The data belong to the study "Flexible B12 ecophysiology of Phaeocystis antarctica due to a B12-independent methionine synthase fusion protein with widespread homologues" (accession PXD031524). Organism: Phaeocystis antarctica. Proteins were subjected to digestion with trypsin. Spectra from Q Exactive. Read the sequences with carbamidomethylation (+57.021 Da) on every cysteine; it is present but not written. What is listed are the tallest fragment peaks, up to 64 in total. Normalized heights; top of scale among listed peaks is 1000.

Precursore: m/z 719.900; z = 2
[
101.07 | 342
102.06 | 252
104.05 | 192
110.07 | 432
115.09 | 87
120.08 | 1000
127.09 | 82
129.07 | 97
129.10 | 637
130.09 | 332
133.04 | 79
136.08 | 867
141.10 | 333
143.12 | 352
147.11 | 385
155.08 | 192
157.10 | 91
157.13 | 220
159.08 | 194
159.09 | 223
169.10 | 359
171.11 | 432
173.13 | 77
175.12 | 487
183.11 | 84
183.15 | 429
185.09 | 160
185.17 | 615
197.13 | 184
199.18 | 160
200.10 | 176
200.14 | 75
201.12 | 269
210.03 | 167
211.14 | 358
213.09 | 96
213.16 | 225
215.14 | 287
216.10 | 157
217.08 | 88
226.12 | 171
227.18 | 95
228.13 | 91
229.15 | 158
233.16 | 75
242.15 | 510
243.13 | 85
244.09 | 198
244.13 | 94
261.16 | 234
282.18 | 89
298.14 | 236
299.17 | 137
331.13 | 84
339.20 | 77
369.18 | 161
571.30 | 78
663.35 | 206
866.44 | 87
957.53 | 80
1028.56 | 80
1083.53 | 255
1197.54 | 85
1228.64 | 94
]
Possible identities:
  IPAEAEALQAAINK (prob. 99%)
Molecular formula: C63H107N17O21
Bond coverage: 7 of 13
Source protein: RanBD1 domain-containing protein (PANT1444_LOCUS1306, A0A7S0H9W1)
Location: 81-94
Stretches of unproven order: E6-I12
Assignments: [(129.10, "y1-H2O"), (183.15, "a2"), (147.11, "y1"), (211.14, "b2"), (101.07, "immonium Q"), (130.09, "y1-NH3"), (102.06, "immonium E"), (261.16, "y2"), (663.35, "y13++"), (1228.64, "y12"), (244.13, "y2-NH3"), (282.18, "b3"), (1028.56, "y10"), (957.53, "y9")]